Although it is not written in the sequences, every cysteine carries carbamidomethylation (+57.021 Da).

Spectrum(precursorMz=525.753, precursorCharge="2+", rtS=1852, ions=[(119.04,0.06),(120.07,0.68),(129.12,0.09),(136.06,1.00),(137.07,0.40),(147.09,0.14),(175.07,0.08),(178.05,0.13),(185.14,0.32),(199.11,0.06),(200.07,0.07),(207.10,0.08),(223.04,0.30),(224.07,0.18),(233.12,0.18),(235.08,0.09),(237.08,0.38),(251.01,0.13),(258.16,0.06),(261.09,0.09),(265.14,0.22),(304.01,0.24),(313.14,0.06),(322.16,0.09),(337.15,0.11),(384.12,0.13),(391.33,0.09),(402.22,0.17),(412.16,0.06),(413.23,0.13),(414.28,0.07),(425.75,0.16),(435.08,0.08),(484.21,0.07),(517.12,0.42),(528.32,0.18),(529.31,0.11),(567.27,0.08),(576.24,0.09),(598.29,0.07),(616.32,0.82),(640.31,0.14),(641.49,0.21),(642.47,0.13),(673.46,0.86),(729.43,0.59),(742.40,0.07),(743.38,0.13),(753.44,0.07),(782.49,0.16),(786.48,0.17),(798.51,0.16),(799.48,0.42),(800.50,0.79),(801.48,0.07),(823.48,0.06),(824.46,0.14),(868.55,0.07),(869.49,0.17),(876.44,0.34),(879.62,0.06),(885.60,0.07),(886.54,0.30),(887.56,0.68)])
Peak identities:
120.07  F immonium
147.09  a(2)
175.07  b(2)
322.16  b(3)
384.12  y(3)-H2O
402.22  y(3)
598.29  y(5)-H2O
616.32  y(5)
729.43  y(6)
876.44  y(7)
Peptide matches:
* SSFLVDCSK(+8): 99%
PTMs: a heavy SILAC label on K9
Cleavages seen: 4 of 8
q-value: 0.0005
Source protein: Filamin-B (FLNB, O75369)
Location: 2531-2539
Organism: Homo sapiens
Residues whose order the peaks leave open: V5-D6, C7-K9

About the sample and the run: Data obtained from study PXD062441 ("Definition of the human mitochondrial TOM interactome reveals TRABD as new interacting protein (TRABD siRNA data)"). The sample originates from Homo sapiens. Experimental condition: strain: HEK293 Flp-In T-REx; material: whole cell lysate; medium: SILAC DMEM high glucose with 10% dialyzed FBS; time: 72 h after siRNA transfection; silac mix: TRABD siRNA versus non-targeting siRNA. Proteins were cut into peptides with trypsin. Instrument = Orbitrap Ascend; fragmentation = HCD. Fragment m/z values are accurate only to about 0.5.